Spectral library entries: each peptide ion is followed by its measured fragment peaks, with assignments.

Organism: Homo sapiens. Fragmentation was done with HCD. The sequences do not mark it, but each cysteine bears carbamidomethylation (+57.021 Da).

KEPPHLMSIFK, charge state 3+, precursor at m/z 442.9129
"110.072","30" immonium H
"120.081","45" immonium F
"129.102","59" y1-H2O
"130.086","23" y1-NH3
"147.113","28" y1
"159.091","8"
"171.149","78"
"175.119","10"
"199.144","46"
"199.181","15"
"213.123","9"
"227.175","8"
"235.119","7"
"240.134","8" b2-H2O
"258.162","7"
"272.647","9"
"286.156","7" b5-H2O++
"286.645","11" b5-NH3++
"294.181","19" y2
"295.158","8" b5++
"437.238","9" p-NH3+++
"437.573","10" p-NH3+++ isotope
"438.243","11" y7++
"452.224","12" b8-NH3++
"472.326","11"
"486.770","8" y8++
"494.299","8" y4
"518.791","8"
"535.297","24" y9++
"543.351","9"
"574.308","8"
"586.367","43"
"590.813","8" b10++
"597.334","7"
"625.342","15" y5
"657.393","14"
"685.435","100"
"738.426","14" y6
"784.503","11"
"972.528","7" y8
Match probability: 0.99